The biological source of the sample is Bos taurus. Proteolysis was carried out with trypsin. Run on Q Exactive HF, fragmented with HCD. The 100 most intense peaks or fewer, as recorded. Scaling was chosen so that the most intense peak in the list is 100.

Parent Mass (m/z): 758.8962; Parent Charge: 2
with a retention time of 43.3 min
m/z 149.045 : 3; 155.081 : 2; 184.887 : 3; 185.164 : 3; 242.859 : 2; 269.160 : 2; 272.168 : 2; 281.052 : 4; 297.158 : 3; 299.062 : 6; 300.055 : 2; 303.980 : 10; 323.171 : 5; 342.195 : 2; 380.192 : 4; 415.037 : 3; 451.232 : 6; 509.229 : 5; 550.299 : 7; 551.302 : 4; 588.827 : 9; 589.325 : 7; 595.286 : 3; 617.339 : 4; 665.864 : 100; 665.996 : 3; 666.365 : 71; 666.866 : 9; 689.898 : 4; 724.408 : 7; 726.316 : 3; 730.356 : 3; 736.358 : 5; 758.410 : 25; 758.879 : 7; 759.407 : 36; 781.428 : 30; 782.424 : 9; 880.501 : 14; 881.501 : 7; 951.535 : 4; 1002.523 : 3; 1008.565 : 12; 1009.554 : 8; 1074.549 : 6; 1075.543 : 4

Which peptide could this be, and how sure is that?
  GEPGPAGAVGPAGAVGPR (confident, 99%)

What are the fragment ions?
272.168: y2 | 724.408: y8 | 781.428: y9 | 880.501: y10 | 951.535: y11 | 1008.565: y12 | 588.827: y14++ | 617.339: y15++ | 665.864: y16++ | 509.229: b6 | 736.358: b9 | 155.081: int PG | 323.171: int PGPA | 380.192: int PGPAG | 451.232: int PGPAGA | 589.325: y14++ iso1 | 666.365: y16++ iso1 | 666.866: y16++ iso2 | 782.424: y9 iso1 | 881.501: y10 iso1